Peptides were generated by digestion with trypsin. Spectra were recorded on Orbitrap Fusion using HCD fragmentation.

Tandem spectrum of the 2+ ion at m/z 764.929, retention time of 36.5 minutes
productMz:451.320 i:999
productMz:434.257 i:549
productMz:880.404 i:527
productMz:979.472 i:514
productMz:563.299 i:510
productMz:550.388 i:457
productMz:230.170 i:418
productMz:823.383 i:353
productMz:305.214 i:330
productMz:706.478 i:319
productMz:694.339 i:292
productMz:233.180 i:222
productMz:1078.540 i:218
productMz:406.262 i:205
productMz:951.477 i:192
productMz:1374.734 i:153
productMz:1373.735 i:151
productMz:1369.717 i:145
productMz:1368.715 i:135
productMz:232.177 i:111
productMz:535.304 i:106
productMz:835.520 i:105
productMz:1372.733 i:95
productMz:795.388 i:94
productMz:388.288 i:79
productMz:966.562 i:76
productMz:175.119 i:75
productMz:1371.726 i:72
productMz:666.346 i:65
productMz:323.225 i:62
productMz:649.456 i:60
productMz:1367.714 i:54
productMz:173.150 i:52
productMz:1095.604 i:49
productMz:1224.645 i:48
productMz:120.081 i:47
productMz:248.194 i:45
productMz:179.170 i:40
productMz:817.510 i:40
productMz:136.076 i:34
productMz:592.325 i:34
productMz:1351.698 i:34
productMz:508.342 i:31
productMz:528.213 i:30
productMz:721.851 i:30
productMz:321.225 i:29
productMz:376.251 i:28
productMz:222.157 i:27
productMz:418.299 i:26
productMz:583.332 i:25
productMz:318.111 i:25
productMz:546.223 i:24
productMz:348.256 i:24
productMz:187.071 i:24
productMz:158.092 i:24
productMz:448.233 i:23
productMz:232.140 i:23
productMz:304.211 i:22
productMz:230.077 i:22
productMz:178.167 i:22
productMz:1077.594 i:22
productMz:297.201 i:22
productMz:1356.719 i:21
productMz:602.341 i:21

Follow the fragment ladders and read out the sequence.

Converting the precursor at m/z 764.929 (2+) to neutral mass gives 1527.843 Da.

y ions read from the C-terminal end; the starting point is water plus a proton (19.018):
y1 451.320: +432.302 = K(+304.21)
y2 550.388: +99.068 = V
y3 649.456: +99.068 = V
y4 706.478: +57.022 = G
y5 835.520: +129.042 = E
y6 966.562: +131.042 = M
y7 1095.604: +129.042 = E
Subtract the last y ion from the whole peptide (MH+): 433.25 = E with the terminal +304.21

b series | from N-terminus | start H+ (1.007):
b1 434.257: +433.250 = E with the terminal +304.21
b2 563.299: +129.042 = E
b3 694.339: +131.040 = M
b4 823.383: +129.044 = E
b5 880.404: +57.021 = G
b6 979.472: +99.068 = V
b7 1078.540: +99.068 = V
Between the last b ion and the whole peptide (MH+ - H2O): 432.30 = K(+304.21)

Match = [+304.2071]-EEMEGVVK[+304.2071], mass (calc.) = 1527.846 Da.

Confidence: 99%
Assignments:
ion	m/z
internal EG	187.071
intact tag	305.214
internal MEG	318.111
a1+	406.262
b1+	434.257
y1+	451.320
a2+	535.304
y2+	550.388
b2+	563.299
y3+	649.456
a3+	666.346
b3+	694.339
y4+	706.478
a4+	795.388
y5-H2O+	817.510
b4+	823.383
y5+	835.520
b5+	880.404
a6+	951.477
y6+	966.562
b6+	979.472
y7-H2O+	1077.594
b7+	1078.540
y7+	1095.604